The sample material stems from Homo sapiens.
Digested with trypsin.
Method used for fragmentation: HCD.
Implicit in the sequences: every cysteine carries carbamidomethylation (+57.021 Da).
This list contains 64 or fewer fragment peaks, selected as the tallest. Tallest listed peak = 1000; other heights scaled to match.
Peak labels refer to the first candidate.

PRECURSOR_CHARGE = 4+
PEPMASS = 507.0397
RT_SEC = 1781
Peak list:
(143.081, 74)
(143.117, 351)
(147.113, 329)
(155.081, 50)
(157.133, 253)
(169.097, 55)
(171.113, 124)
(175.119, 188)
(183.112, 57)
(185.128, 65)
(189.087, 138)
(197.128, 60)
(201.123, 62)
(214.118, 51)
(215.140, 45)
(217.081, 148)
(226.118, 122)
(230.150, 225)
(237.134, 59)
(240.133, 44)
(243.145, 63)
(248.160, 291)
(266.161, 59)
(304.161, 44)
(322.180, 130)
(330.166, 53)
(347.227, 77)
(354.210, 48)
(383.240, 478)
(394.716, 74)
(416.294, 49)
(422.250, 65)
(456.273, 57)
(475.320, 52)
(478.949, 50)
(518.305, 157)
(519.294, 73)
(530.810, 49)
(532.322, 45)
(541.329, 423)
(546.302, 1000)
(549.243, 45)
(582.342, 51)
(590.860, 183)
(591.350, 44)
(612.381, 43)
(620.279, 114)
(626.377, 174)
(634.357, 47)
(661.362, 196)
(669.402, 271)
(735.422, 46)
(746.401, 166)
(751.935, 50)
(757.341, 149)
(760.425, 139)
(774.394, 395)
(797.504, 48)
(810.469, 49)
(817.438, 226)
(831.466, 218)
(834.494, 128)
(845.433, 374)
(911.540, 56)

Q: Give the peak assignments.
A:
147.113 → y1
248.160 → y2
347.227 → y3
475.320 → y4
612.381 → y5
669.402 → y6
797.504 → y7
911.540 → y8
456.273 → y8²⁺
541.329 → y10²⁺
590.860 → y11²⁺
626.377 → y12²⁺
383.240 → b3
546.302 → b4
322.180 → b5²⁺
774.394 → b6
845.433 → b7
230.150 → y2-H2O
532.322 → y10-H2O²⁺
582.342 → y11-NH3²⁺
518.305 → a4
746.401 → a6
817.438 → a7
143.117 → int(AV-CO)
171.113 → int(AV)
183.112 → int(VT-H2O)
201.123 → int(VT)
243.145 → int(NK)
266.161 → int(HK)
422.250 → int(GHKV)

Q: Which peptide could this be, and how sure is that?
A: [+42.0106]-ALRYPMAVGLNKGHKVTK
Confidence: 99%

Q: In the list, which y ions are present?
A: y1, y2, y3, y4, y5, y6, y7, y8, y10, y11 and y12.

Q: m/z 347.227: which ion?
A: The peak at m/z 347.227 is the ion y3, which here means the last 3 residues (VTK), charge 1+.

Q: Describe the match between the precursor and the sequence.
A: Using the theoretical m/z of 507.0411, one obtains an error of -2.8 ppm.